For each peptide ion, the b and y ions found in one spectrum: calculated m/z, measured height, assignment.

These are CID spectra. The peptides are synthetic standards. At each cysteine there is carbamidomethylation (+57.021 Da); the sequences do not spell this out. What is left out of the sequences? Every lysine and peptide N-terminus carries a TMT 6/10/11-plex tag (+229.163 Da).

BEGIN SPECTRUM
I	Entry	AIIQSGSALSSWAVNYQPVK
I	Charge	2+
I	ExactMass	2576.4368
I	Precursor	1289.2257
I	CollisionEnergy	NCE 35
|m/e|Rel. Int. %|ion|
|-----|-----|-----|
|376.276|14|y1|
|414.291|14|b2|
|475.344|4|y2|
|527.375|19|b3|
|572.397|100|y3|
|655.434|30|b4|
|700.456|14|y4|
|742.466|16|b5|
|799.488|12|b6|
|863.519|19|y5|
|886.520|24|b7|
|957.557|35|b8|
|962.012|3|y16++|
|977.562|63|y6|
|1070.641|60|b9|
|1076.630|31|y7|
|1147.667|39|y8|
|1157.673|28|b10|
|1244.705|11|b11|
|1333.747|17|y9|
|1420.779|19|y10|
|1430.784|10|b12|
|1501.821|32|b13|
|1507.811|40|y11|
|1600.890|43|b14|
|1620.895|17|y12|
|1691.932|9|y13|
|1714.932|17|b15|
|1778.964|6|y14|
|1835.985|10|y15|
|1877.996|18|b16|
|1923.017|17|y16|
END SPECTRUM

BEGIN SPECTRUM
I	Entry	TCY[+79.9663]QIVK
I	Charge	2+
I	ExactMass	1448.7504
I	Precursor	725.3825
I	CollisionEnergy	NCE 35
|m/e|Rel. Int. %|ion|
|-----|-----|-----|
|331.218|1|b1|
|376.276|9|y1|
|475.344|4|y2|
|588.428|2|y3|
|716.487|100|y4|
|862.337|1|b4|
|975.421|3|b5|
|1074.489|6|b6|
|1119.547|1|y6|
END SPECTRUM

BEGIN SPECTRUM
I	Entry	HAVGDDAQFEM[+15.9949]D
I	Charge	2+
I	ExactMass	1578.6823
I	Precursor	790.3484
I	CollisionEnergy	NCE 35
|m/e|Rel. Int. %|ion|
|-----|-----|-----|
|281.080|16|y2|
|367.229|8|b1|
|410.123|5|y3|
|412.709|2|b6++|
|438.266|9|b2|
|448.227|4|b7++|
|512.256|25|b8++|
|537.335|19|b3|
|557.191|24|y4|
|585.791|13|b9++|
|594.356|4|b4|
|650.312|71|b10++|
|685.250|12|y5|
|709.383|19|b5|
|723.830|100|b11++|
|756.287|10|y6|
|824.410|26|b6|
|871.314|4|y7|
|895.447|20|b7|
|1023.506|60|b8|
|1043.362|6|y9|
|1142.431|5|y10|
|1170.574|33|b9|
|1213.468|3|y11|
|1299.617|29|b10|
END SPECTRUM

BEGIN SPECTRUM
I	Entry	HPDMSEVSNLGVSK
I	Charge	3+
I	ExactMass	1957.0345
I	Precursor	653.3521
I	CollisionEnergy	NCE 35
|m/e|Rel. Int. %|ion|
|-----|-----|-----|
|367.229|3|b1|
|376.276|22|y1|
|423.766|1|y6++|
|463.308|73|y2|
|464.282|16|b2|
|513.250|13|b7++|
|556.766|7|b8++|
|562.376|16|y3|
|579.309|1|b3|
|613.787|26|b9++|
|619.398|63|y4|
|670.329|100|b10++|
|690.374|5|y11++|
|698.840|64|b11++|
|710.349|2|b4|
|732.482|6|y5|
|748.374|99|b12++|
|791.890|42|b13++|
|846.525|2|y6|
|926.424|2|b6|
|933.557|3|y7|
|1025.492|4|b7|
|1112.524|1|b8|
END SPECTRUM

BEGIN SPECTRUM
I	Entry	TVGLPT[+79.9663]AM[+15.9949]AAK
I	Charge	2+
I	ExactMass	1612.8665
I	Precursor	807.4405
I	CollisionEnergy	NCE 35
|m/e|Rel. Int. %|ion|
|-----|-----|-----|
|331.218|10|b1|
|376.276|18|y1|
|430.286|17|b2|
|447.313|9|y2|
|459.222|4|y6++|
|487.308|25|b3|
|507.748|2|y7++|
|518.350|13|y3|
|592.801|3|y9++|
|600.392|100|b4|
|642.335|2|y10++|
|665.385|11|y4|
|697.445|3|b5|
|736.422|64|y5|
|878.459|3|b6|
|917.436|16|y6|
|949.496|3|b7|
|1014.489|33|y7|
|1096.531|6|b8|
|1127.573|3|y8|
|1167.568|5|b9|
|1184.595|11|y9|
|1238.605|7|b10|
|1283.663|5|y10|
END SPECTRUM